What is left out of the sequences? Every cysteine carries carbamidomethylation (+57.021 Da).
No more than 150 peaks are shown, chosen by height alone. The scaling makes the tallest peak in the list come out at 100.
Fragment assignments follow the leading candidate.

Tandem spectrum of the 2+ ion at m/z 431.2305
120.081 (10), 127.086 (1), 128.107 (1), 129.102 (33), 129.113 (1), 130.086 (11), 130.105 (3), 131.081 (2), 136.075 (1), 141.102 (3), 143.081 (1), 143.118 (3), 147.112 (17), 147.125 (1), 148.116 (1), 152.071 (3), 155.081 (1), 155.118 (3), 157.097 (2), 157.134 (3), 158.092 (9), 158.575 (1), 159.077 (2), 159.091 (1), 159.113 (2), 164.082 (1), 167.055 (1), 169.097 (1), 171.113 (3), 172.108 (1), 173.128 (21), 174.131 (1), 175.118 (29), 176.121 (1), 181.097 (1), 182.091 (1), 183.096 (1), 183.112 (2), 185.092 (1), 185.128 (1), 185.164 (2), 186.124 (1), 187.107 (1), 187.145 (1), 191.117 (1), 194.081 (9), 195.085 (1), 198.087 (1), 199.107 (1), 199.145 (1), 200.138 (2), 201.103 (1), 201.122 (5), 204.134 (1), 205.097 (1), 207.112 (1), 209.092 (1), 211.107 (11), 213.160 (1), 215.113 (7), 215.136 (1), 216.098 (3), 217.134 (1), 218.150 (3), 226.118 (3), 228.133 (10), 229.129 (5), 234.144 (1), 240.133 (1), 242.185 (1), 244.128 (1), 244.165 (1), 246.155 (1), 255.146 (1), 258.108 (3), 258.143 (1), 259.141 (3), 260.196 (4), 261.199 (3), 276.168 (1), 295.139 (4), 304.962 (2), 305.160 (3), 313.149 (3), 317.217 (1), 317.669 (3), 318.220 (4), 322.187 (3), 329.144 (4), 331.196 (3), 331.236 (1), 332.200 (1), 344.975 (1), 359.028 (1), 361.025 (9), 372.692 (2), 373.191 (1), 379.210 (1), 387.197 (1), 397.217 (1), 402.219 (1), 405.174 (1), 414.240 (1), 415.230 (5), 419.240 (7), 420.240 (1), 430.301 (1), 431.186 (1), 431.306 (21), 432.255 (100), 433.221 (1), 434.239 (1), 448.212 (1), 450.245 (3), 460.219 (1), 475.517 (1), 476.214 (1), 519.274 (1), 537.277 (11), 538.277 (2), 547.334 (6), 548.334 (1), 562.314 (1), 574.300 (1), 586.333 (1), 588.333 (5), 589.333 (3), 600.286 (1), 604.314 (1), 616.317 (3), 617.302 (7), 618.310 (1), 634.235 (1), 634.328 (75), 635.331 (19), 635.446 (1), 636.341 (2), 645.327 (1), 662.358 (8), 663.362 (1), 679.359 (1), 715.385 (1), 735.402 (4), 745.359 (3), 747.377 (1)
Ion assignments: 175.118 [y1+ +R], 322.187 [y2+ +F], 450.245 [y3+ +Q], 537.277 [y4+ +S], 634.328 [y5+ +P], 317.669 [y5++], 228.133 [b2+ +VQ], 158.092 [y1-NH3+], 305.160 [y2-NH3+], 433.221 [y3-NH3+], 616.317 [y5-H2O+], 617.302 [y5-NH3+], 745.359 [y6-NH3+], 372.692 [y6-H2O++], 211.107 [b2-NH3+], 200.138 [a2+], 157.097 [internal-PS-CO], 185.092 [internal-PS], 198.087 [internal-SQ-H2O], 216.098 [internal-SQ], 226.118 [internal-QP], 295.139 [internal-QPS-H2O], 313.149 [internal-QPS], 460.219 [internal-PSQF], 120.081 [Imm-F], 129.113 [Imm-R], 176.121 [y1+ 13C], 373.191 [y6-H2O++ 13C], 538.277 [y4+ 13C], 618.310 [y5-NH3+ 13C], 635.331 [y5+ 13C]
Best candidate: VQPSQFR
Reliability: good, 95%
Theoretical neutral mass: 860.4505 Da
Intensity explained: 36%
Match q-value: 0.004
From protein: FERRY endosomal RAB5 effector complex subunit 3 (Ferry3, Q91YN0)
Organism: Mus musculus
Order taken from the database: V1-Q2

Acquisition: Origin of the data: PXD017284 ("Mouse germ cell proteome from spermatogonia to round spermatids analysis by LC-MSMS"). The biological material was derived from Mus musculus. The sample: material: male germ cells; fraction: fraction 3. Enzyme used for proteolysis: trypsin. Fragmentation: HCD; instrument: Q Exactive HF.